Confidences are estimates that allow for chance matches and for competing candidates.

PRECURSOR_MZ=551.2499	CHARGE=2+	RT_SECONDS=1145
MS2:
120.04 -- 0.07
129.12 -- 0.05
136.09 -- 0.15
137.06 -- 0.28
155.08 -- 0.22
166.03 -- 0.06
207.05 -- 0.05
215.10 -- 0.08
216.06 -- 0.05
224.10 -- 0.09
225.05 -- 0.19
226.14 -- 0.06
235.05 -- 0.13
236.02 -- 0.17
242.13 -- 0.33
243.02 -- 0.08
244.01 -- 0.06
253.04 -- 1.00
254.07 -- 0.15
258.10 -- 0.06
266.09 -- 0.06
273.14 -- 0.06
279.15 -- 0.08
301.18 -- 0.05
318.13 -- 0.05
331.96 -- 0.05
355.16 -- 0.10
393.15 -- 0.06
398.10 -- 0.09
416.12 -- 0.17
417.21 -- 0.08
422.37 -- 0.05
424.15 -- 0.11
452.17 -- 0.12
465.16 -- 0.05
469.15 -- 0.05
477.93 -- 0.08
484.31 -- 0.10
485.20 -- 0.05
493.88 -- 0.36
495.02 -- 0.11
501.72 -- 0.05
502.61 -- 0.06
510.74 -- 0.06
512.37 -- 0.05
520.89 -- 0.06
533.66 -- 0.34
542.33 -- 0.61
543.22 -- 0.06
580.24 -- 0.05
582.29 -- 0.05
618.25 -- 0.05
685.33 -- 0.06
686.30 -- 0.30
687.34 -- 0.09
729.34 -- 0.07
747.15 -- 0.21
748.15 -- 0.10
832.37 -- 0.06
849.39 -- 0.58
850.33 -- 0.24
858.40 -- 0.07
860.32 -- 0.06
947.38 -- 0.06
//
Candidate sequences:
#1 DHYSDEISK[Label:13C(6)15N(2)] (prob. 99%)
Mods: a heavy SILAC label on K9 | Molecular formula: C40[13C]6H68N10[15N]2O19 | Calculated monoisotopic mass: 1100.4866 Da | Precursor mass error: -1.2 ppm | Share of listed intensity explained: 67% | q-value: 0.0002 | Protein match: SWI5-dependent HO expression protein 3 (SHE3, P38272) | Position in protein: 170-178 | Protein's organism: Saccharomyces cerevisiae
Fragment annotation: 136.09 -> imm Y, 137.06 -> y1-H2O, 155.08 -> y1, 224.10 -> y2-H2O, 225.05 -> a2 or y2-NH3, 235.05 -> b2-H2O, 236.02 -> b2-NH3, 242.13 -> y2, 253.04 -> b2, 355.16 -> y3, 398.10 -> b3-H2O, 416.12 -> b3, 484.31 -> y4, 493.88 -> y8++, 542.33 -> prec-H2O++, 582.29 -> y5-NH3, 618.25 -> b5, 686.30 -> y6, 687.34 -> y6 isotope, 729.34 -> b6-H2O, 747.15 -> b6, 748.15 -> b6 isotope, 849.39 -> y7, 850.33 -> y7 isotope, 860.32 -> b7, 947.38 -> b8

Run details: The biological material was derived from Saccharomyces cerevisiae. Cleaved with trypsin. Tandem mass spectra were obtained on Orbitrap Fusion by means of HCD fragmentation. Fragment masses are of low resolution, good to about 0.5 m/z.